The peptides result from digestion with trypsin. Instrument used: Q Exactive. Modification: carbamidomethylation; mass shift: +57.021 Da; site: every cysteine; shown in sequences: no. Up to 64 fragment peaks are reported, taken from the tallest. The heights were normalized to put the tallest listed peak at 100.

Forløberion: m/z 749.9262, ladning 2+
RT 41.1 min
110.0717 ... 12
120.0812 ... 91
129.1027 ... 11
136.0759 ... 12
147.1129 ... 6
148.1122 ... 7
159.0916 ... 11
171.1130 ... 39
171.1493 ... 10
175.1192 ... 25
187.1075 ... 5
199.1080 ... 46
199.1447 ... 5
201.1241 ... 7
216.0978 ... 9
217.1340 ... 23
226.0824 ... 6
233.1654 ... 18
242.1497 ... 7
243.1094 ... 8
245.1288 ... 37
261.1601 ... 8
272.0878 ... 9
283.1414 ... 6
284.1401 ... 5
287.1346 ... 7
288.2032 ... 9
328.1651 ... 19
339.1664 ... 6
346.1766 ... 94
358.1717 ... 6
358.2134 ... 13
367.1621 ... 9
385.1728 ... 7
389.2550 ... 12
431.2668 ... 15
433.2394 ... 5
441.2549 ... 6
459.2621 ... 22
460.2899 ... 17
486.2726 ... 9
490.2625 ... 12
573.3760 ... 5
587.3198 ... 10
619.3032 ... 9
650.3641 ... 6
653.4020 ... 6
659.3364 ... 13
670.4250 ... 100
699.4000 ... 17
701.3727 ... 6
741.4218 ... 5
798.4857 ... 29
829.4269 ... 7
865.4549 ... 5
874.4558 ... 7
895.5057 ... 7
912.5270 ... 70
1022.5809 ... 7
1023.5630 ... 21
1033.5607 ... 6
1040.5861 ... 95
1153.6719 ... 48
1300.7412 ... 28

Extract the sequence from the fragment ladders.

The precursor m/z of 749.9262 at charge 2+ translates to a neutral mass of 1497.838 Da.

y-ion series, C-terminus onward, starting at 19.018 (water plus a proton):
y1 175.1192: +156.1014 = R
y2 288.2032: +113.0840 = L/I
y3 389.2550: +101.0518 = T
y4 460.2899: +71.0349 = A
y5 573.3760: +113.0861 = L/I
y6 670.4250: +97.0490 = P
y7 798.4857: +128.0607 = Q
y8 912.5270: +114.0413 = N
y9 1040.5861: +128.0591 = Q
y10 1153.6719: +113.0858 = L/I
y11 1300.7412: +147.0693 = F
Subtracting the last y ion from MH+: 198.10 = possibly P + T (order not shown)

Stepping through the b ions from the N-terminus, beginning from a proton (1.007):
b2 199.1080: +198.1007 = possibly P + T (order not shown)
b3 346.1766: +147.0686 = F
b4 459.2621: +113.0855 = L/I
b5 587.3198: +128.0577 = Q
b7 829.4269: +242.1071 = possibly E + L/I, or N + Q (order not shown)

Reading, N- to C-terminus: <gap 198.1007>FLQNQPLATLR (unresolved stretches are given as masses). L stands for leucine or isoleucine, which have the same mass.

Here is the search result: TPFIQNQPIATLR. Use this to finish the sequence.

- TP: calculated 198.100, observed 198.1007
Total: 1497.830 Da calculated, 1497.838 Da from the precursor.

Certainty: 0.99
Interpreted peaks:
120.0812 immonium F
171.1130 a2
175.1192 y1
199.1080 b2
217.1340 int. PF-CO
233.1654 int. FI-CO
242.1497 int. IQ
243.1094 int. QN
245.1288 int. PF
261.1601 int. FI
288.2032 y2
328.1651 b3-H2O
346.1766 b3
358.2134 int. PFI
389.2550 y3
431.2668 a4
441.2549 b4-H2O
459.2621 b4
460.2899 y4
486.2726 int. PFIQ
573.3760 y5
587.3198 b5
653.4020 y6-NH3
670.4250 y6
699.4000 y12 2+
798.4857 y7
829.4269 b7
895.5057 y8-NH3
912.5270 y8
1022.5809 y9-H2O
1023.5630 y9-NH3
1040.5861 y9
1153.6719 y10
1300.7412 y11